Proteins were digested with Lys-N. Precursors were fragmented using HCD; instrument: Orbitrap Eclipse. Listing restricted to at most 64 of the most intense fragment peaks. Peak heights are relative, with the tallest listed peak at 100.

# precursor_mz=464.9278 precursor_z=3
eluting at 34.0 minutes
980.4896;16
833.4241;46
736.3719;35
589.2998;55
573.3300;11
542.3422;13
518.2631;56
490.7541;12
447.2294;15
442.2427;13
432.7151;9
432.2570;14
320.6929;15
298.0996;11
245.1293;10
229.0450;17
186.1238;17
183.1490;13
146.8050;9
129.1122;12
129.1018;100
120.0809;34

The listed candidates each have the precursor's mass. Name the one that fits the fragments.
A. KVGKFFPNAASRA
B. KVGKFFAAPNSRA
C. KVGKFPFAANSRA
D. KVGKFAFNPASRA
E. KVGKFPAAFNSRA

Pick C, KVGKFPFAANSRA. Per candidate, the matched b and y ions number 4 for A, 4 for B, 7 for C, 3 for D and 5 for E.

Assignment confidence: high
Peak labels:
- 518.2631: y5+
- 589.2998: y6+
- 833.4241: y8+
- 736.3719: y7+
- 120.0809: immonium F
- 186.1238: GK internal
- 980.4896: y9+
- 447.2294: y4+
- 320.6929: b6-NH3++
- 432.2570: VGKF internal
- 542.3422: b5-H2O+
- 129.1122: immonium R
- 490.7541: y9++
- 245.1293: FP internal